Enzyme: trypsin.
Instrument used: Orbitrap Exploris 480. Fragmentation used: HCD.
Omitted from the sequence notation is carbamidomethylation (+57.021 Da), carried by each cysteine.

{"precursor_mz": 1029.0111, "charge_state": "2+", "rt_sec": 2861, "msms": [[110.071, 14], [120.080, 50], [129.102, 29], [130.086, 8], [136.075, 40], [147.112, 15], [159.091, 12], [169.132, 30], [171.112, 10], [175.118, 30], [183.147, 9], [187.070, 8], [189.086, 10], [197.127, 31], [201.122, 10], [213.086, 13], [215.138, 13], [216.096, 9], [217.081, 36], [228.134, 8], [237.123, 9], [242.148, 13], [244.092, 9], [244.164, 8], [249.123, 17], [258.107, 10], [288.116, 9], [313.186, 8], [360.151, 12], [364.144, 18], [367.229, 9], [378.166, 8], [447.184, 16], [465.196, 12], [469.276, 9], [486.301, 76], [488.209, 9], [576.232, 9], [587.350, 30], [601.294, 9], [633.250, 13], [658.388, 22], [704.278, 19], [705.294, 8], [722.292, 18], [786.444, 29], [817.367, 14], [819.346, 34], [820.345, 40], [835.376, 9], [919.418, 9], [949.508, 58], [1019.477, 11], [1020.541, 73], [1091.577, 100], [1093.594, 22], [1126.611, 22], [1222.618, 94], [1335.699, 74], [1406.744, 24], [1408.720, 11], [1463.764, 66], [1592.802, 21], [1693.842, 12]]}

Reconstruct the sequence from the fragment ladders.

Precursor (2+) at m/z 1029.0111: neutral mass 2056.008 Da.

y series read C-terminus first; origin at water plus a proton (19.018):
y1 175.118: +156.100 = R
y 486.301: +311.183 = a gap that this step does not resolve
y 587.350: +101.049 = T
y 658.388: +71.038 = A
y 786.444: +128.056 = Q
y 949.508: +163.064 = Y
y 1020.541: +71.033 = A
y 1091.577: +71.036 = A
y 1222.618: +131.041 = M
y 1335.699: +113.081 = L/I
y 1406.744: +71.045 = A
y 1463.764: +57.020 = G
y 1592.802: +129.038 = E
y 1693.842: +101.040 = T
Step from the last y ion to MH+: 363.17 = a gap that this step does not resolve

b-ion series, N-terminus onward, starting at 1.007 (a proton):
b2 217.081: +216.074 = a gap that could be D + T, or E + S
b3 364.144: +147.063 = F
b4 465.196: +101.052 = T
b 722.292: +257.096 = a gap that could be C(+57.02) + P, or E + Q
b 835.376: +113.084 = L/I

Result: <216.074>FTEGALMAAYQAT<311.183>R, incomplete where a mass is shown. Mass does not tell L from I, so L stands for either.

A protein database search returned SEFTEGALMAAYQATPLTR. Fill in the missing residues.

- SE: calculated 216.075, observed 216.074
- PLT: calculated 311.185, observed 311.183
Total: 2055.994 Da calculated, 2056.008 Da from the precursor.

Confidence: very likely
Peak identities:
y1 +R: 175.118
y4 +PLT: 486.301
y5 +T: 587.350
y6 +A: 658.388
y7 +Q: 786.444
y8 +Y: 949.508
y9 +A: 1020.541
y10 +A: 1091.577
y11 +M: 1222.618
y12 +L: 1335.699
y13 +A: 1406.744
y14 +G: 1463.764
y15 +E: 1592.802
y16 +T: 1693.842
b2 +SE: 217.081
b3 +F: 364.144
b4 +T: 465.196
b7 +EGA: 722.292
b8 +L: 835.376
y4-17: 469.276
b4-18: 447.184
b5-18: 576.232
b6-18: 633.250
b7-18: 704.278
b8-18: 817.367
a2: 189.086
int(EG): 187.070
int(LT-18): 197.127
int(LT): 215.138
int(GAL): 242.148
int(FT): 249.123
int(EGA): 258.107
int(TEG): 288.116
int(EFT-18): 360.151
int(EFT): 378.166
immonium F: 120.080
immonium Y: 136.075